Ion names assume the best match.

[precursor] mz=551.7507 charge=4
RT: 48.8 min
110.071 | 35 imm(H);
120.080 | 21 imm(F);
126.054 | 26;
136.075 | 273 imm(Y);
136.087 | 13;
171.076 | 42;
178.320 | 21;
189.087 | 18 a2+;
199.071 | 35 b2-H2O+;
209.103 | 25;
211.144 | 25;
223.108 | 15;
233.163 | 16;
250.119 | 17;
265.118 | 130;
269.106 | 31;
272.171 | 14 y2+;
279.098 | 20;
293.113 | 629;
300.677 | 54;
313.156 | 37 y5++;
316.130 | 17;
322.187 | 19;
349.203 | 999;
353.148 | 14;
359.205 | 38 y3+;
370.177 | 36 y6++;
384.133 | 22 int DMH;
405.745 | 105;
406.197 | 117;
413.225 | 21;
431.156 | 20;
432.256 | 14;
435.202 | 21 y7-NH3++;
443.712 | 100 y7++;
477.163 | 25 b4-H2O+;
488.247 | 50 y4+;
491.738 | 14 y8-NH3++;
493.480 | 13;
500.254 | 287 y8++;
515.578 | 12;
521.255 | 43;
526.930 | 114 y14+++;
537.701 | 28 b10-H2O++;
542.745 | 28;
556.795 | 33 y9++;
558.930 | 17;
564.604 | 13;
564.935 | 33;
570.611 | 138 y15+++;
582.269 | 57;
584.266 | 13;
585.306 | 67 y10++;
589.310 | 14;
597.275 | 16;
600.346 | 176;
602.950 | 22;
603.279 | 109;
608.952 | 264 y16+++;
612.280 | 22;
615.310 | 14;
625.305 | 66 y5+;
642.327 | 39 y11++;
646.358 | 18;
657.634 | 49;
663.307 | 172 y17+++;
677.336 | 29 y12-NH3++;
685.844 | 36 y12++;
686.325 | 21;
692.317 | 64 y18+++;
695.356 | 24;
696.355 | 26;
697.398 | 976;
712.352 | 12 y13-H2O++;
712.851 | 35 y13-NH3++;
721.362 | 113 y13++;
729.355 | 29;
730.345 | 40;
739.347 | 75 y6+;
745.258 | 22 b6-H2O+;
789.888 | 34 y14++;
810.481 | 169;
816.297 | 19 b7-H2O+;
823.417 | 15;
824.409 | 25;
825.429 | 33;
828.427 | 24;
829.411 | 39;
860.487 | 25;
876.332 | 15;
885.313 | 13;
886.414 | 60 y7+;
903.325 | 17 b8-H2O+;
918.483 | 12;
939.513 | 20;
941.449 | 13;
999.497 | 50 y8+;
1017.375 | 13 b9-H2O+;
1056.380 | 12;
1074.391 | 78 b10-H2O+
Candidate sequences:
#1 ESYDMHASNGILFNHESPR, probability 99%
Chemical formula: C94H138N28O32S
Monoisotopic mass: 2202.9753 Da
Error: -0.7 ppm
Share of listed intensity explained: 36%
Bond coverage: 17 of 18
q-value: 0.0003
Precursor neutral mass: 2202.974 Da

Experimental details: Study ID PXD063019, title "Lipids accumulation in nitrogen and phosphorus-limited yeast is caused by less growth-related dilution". Species in the dataset: Yarrowia lipolytica and Rhodotorula toruloides. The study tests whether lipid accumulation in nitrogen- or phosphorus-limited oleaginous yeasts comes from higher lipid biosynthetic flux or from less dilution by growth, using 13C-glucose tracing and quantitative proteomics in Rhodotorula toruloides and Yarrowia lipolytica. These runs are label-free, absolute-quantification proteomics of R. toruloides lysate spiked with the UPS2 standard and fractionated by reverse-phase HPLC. The sample: strain: IFO0880; material: cells; method: label-free data-dependent acquisition, Orbitrap Fusion Lumos. Protease for the digest: trypsin. The data were collected using HCD fragmentation.